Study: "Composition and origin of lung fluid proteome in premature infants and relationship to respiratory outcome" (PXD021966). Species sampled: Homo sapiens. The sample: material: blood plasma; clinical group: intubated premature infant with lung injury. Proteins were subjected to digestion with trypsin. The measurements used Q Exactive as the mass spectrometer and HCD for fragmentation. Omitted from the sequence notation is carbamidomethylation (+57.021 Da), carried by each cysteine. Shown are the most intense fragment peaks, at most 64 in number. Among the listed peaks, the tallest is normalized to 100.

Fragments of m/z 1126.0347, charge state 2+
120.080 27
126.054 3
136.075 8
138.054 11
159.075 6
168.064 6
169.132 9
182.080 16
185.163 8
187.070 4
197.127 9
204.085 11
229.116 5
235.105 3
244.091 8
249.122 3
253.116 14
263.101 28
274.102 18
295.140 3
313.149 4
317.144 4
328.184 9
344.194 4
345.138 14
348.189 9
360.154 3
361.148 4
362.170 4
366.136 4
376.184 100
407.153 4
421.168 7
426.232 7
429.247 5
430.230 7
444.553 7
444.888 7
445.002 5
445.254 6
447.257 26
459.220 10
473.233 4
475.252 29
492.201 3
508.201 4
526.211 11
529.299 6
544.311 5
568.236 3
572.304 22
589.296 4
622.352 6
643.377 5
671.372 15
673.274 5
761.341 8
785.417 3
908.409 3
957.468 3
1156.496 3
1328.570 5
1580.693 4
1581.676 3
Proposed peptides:
- FDLVPVPTNLYGDFFTGDAY 90%
Modifications: none
Formula: C108H147N21O32
Monoisotopic mass: 2250.0521 Da
Explained intensity: 74%
Cleavages seen: 9 of 19
Precursor neutral mass: 2250.055 Da
Peptide ends: one end was not made by the enzyme
Fragment assignments: Imm-F = 120.080; Imm-Y = 136.075; TG internal = 159.075; VP-CO internal = 169.132; y1+ = 182.080; DA internal = 187.070; VP internal = 197.127; DL internal = 229.116; a2+ = 235.105; GDA internal = 244.091; FT internal = 249.122; y2+ = 253.116; b2+ = 263.101; TGD internal = 274.102; FF internal = 295.140; PTN internal = 313.149; DLV internal = 328.184; TGDA internal = 345.138; a3+ = 348.189; b3+ = 376.184; y4-H2O+ = 407.153; FTGD internal = 421.168; PTNL internal = 426.232; a4+ = 447.257; b4+ = 475.252; y5-H2O+ = 508.201; y5+ = 526.211; a5+ = 544.311; b5+ = 572.304; PTNLY internal = 589.296; PVPTNL internal = 622.352; a6+ = 643.377; b6+ = 671.372; y6+ = 673.274; y14+ = 1580.693